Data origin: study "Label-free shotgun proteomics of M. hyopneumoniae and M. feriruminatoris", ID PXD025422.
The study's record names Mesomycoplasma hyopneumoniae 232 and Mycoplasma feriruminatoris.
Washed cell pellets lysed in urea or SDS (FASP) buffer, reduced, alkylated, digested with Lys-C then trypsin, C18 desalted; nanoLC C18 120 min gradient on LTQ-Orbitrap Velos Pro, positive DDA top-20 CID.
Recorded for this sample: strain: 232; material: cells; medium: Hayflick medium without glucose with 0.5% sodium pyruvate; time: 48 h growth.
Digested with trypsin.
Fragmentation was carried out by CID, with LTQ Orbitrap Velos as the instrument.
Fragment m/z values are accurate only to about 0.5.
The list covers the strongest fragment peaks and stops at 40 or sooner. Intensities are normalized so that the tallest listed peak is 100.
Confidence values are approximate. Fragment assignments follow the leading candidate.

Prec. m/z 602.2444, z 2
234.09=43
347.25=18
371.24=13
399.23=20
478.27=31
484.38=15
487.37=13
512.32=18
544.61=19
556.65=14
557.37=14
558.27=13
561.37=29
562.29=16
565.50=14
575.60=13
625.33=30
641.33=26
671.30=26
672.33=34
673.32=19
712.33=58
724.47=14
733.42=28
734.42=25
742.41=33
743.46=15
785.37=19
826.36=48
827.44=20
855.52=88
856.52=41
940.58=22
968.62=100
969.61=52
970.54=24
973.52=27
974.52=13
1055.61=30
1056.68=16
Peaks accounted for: {"y6": 712.33, "y7": 826.36, "y2": 234.09, "y4": 478.27, "y5": 625.33, "y8": 973.52, "y7 M+1": 827.44, "y8^2": 487.37, "y8 M+1": 974.52}
Proposed peptides:
1. N[+0.9840]DFNSFEDSK - 95%
Intensity explained: 25%; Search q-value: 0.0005; Source protein: Lon protease (lon, Q600B5); Residues: 78-87; Measured neutral mass: 1202.474 Da; Stretches of unproven order: N1-D2, E7-D8, S9-K10